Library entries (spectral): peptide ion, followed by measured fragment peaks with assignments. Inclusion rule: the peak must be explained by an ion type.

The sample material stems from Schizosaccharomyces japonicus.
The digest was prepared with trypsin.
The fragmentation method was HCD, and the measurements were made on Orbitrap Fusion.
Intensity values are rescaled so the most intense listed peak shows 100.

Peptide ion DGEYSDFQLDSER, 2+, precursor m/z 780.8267
136.075 8 Y immonium
302.098 31 b3+
391.191 12 y3+
506.217 13 y4+
619.303 32 y5+
747.366 38 y6+
894.432 34 y7+
1009.460 49 y8+
1096.489 100 y9+
1259.543 28 y10+
ID confidence: 0.99

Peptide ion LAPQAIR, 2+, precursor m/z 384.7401
157.133 17 a2+
175.118 9 y1+
185.128 8 b2+
198.123 4 internal PQ-CO
226.118 12 internal PQ
284.167 16 y5-NH3++
292.679 47 y5++
297.154 6 internal APQ
359.240 33 y3+
410.243 5 b4+
469.291 6 y4-H2O+
470.273 13 y4-NH3+
487.299 63 y4+
567.325 5 y5-NH3+
584.352 100 y5+
655.386 7 y6+
ID confidence: 0.98

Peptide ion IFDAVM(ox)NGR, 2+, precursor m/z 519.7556
120.080 23 F immonium
233.165 40 a2+
261.159 21 b2+
346.181 9 y3+
376.188 15 b3+
493.225 20 y4+
592.285 20 y5+
599.327 15 y6-CH4SO+
663.323 45 y6+
714.351 51 y7-CH4SO+
778.352 100 y7+
925.421 47 y8+
ID confidence: 0.99

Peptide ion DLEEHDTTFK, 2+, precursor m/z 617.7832
147.113 24 y1+
201.122 100 a2+
229.117 28 b2+
494.722 70 y8-H2O++
611.308 37 y5+
748.359 73 y6+
877.410 66 y7+
1006.451 71 y8+
ID confidence: 0.99

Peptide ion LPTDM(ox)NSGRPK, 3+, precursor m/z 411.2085
129.102 6 y1-H2O+
171.111 19 internal PT-CO
199.108 13 internal PT
244.166 18 y2+
314.135 10 internal PTD
373.515 42 y10+++
403.197 9 y7++
427.217 11 b4+
428.720 18 y8-CH4SO++
457.288 86 y4+
460.718 21 y8++
479.241 36 y9-CH4SO++
502.728 22 y9-NH3++
511.239 54 y9++
527.767 58 y10-CH4SO++
544.321 83 y5+
550.770 12 y10-H2O++
551.257 23 y10-NH3++
559.768 100 y10++
641.337 13 y6-NH3+
658.363 58 y6+
805.405 19 y7+
856.429 31 y8-CH4SO+
920.424 29 y8+
957.479 18 y9-CH4SO+
1021.461 24 y9+
ID confidence: 0.99

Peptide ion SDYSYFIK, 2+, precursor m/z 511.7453
120.080 4 F immonium
129.101 7 y1-H2O+
136.075 38 Y immonium
147.112 9 y1+
175.071 22 a2+
203.065 28 b2+
251.101 11 internal YS
260.196 13 y2+
261.160 4 internal FI
311.140 6 internal YF
348.117 6 b3-H2O+
366.132 5 b3+
396.153 12 internal YSY-H2O
398.171 19 internal SYF
407.264 18 y3+
414.166 7 internal YSY
435.150 4 b4-H2O+
502.742 4 p-H2O++
561.233 11 internal YSYF
570.326 26 y4+
657.359 82 y5+
820.422 100 y6+
935.447 20 y7+
ID confidence: 0.99